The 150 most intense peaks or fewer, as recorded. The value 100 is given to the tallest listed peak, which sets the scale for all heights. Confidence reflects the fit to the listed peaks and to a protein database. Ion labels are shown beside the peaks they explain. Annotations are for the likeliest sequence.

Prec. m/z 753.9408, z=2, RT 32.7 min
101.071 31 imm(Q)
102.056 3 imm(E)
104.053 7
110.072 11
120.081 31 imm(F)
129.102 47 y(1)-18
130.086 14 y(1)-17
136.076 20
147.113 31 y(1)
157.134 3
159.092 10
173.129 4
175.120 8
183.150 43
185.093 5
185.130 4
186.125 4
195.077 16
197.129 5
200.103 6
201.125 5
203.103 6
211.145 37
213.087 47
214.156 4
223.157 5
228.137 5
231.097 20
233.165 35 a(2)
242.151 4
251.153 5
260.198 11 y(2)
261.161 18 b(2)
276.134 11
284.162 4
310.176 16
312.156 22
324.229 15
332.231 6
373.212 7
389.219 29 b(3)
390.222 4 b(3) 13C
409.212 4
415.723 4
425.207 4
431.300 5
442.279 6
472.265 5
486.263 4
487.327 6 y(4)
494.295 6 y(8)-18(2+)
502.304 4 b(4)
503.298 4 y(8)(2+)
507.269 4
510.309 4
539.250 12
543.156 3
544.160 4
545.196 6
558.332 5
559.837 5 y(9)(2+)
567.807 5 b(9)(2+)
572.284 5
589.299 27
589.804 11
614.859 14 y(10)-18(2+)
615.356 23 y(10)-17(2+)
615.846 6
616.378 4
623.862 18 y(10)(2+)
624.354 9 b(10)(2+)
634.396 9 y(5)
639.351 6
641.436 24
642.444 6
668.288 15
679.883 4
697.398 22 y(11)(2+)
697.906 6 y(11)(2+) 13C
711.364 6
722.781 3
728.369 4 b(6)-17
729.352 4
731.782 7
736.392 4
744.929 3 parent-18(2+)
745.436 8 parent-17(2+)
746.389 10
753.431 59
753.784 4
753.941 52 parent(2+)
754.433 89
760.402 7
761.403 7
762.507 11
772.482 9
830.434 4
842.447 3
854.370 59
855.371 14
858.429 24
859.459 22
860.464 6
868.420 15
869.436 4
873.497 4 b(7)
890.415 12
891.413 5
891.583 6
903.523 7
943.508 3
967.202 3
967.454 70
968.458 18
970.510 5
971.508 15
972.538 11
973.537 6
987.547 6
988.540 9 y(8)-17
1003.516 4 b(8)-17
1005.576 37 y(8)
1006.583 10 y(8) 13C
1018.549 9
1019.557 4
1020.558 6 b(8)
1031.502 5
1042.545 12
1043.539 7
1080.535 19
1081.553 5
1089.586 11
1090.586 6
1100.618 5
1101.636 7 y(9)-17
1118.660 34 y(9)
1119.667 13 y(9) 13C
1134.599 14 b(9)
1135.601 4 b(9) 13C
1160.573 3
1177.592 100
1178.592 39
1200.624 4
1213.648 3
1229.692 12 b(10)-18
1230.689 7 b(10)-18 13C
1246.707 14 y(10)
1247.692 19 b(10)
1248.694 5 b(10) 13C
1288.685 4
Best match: LFQLNEKFNLIK
Estimated probability: 99%
Next best: none in contention
PTMs: none
Molecular formula: C72H115N17O18
Calculated monoisotopic mass: 1505.8606 Da
Matched intensity: 33%
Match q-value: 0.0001
Source protein: Ribosomal RNA large subunit methyltransferase E (rlmE, Q6LZL8)
Residues: 34-45
Protein's organism: Methanococcus maripaludis
Precursor neutral mass: 1505.867 Da
Stretches of unproven order: N5-K7
Another precursor seems to contribute: ETVPIIWENDYK (2+, m/z 753.88): 231.097 b(2), 310.176 y(2), 425.207 y(3), 539.250 y(4), 668.288 y(5), 854.370 y(6), 967.454 y(7), 1080.535 y(8), 1177.592 y(9)

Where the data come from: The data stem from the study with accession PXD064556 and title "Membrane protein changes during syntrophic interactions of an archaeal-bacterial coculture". The study covers Nitratidesulfovibrio vulgaris str. Hildenborough and Methanococcus maripaludis S2. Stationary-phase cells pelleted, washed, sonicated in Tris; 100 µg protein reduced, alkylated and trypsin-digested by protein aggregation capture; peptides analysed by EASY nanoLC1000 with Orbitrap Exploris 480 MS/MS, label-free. The sample: treatment: monoculture; material: whole cells; medium: CCMA medium, anaerobic, 37 °C; time: stationary phase. The digesting enzyme was trypsin. Fragmentation by HCD; spectra measured on Orbitrap Exploris 480.